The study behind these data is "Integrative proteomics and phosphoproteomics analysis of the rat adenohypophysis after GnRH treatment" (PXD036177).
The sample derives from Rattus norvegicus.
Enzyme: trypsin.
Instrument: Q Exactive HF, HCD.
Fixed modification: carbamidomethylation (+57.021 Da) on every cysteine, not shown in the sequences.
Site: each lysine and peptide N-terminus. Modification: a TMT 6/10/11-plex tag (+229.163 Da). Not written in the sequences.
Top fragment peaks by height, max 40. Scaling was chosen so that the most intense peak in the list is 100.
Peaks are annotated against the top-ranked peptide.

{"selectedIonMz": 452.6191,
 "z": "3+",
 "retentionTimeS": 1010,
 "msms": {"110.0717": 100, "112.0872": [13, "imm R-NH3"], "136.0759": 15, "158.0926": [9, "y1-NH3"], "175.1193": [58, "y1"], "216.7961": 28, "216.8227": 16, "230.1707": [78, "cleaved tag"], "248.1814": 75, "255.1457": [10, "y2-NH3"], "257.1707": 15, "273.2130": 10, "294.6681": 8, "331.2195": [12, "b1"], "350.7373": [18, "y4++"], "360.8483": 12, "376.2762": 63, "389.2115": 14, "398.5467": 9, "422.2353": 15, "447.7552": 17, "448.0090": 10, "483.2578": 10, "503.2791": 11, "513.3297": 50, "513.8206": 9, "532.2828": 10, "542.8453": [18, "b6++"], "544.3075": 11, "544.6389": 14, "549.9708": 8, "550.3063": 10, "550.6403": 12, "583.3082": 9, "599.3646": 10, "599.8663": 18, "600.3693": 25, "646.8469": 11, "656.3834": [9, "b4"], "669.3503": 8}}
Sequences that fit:
* TPVEAKPR (high, 95%)
Elemental formula: C55[13C]8H108N14[15N]2O16; Theoretical neutral mass: 1354.8338 Da; Precursor mass error: +1.2 ppm; Bond coverage: 4 of 7; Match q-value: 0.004; From protein: Synaptosomal-associated protein 47 (Snap47, Q6P6S0); Protein positions: 186-193; Taxon: Rattus norvegicus; Neutral mass: 1354.835 Da; Residues whose order the peaks leave open: P2-E4, A5-K6